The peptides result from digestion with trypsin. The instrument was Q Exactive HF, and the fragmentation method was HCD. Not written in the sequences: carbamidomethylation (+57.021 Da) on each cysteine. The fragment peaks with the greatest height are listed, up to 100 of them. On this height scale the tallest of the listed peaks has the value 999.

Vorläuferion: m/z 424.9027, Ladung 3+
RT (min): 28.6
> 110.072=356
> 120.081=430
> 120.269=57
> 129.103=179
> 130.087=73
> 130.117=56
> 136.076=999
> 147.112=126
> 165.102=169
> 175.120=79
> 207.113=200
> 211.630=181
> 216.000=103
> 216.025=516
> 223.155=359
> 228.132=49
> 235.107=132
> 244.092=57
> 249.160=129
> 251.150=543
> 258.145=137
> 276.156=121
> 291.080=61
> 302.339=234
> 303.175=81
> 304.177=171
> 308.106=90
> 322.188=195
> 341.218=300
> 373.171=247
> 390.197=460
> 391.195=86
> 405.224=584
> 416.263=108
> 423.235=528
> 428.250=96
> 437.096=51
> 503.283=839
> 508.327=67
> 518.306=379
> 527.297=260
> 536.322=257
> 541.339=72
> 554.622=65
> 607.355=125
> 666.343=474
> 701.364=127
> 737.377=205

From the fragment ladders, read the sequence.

The precursor sits at m/z 424.9027 with charge 3+, so the neutral mass is 1271.686 Da.

y series, reading in from the C-terminus, initial value water plus a proton (19.018):
y1 147.112: +128.094 = K
y2 276.156: +129.044 = E
y3 390.197: +114.041 = N
y4 503.283: +113.086 = L/I
y5 666.343: +163.060 = Y
y6 737.377: +71.034 = A
Gap from the last y ion to MH+: 535.32 = an open gap

b ladder, starting at 1.007 for a proton, read from the N-terminus:
b2 251.150: +250.143 = tentatively H + L/I, order unknown
b3 322.188: +71.038 = A
b4 423.235: +101.047 = T
b5 536.322: +113.087 = L/I
b6 607.355: +71.033 = A

Putting the steps together: [250.143]ATLAYLNEK. This is not a full sequence. Mass does not tell L from I, so L stands for either.

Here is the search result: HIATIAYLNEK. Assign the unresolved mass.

250.143: HI, 250.143 by calculation
The peptide's calculated mass is 1271.687 Da.

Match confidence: 99%
Peak annotations:
ion	m/z
imm H	110.072
y1-H2O	129.103
y1-NH3	130.087
imm Y	136.076
y1	147.112
internal-AY-CO	207.113
a2	223.155
internal-LN	228.132
internal-AY	235.107
internal-NE	244.092
b2	251.150
y2-H2O	258.145
y2	276.156
b6++	304.177
b3	322.188
y3-NH3	373.171
y3	390.197
internal-YLN	391.195
b4-H2O	405.224
b4	423.235
y4	503.283
a5	508.327
b5-H2O	518.306
b5	536.322
b6	607.355
y5	666.343
y6	737.377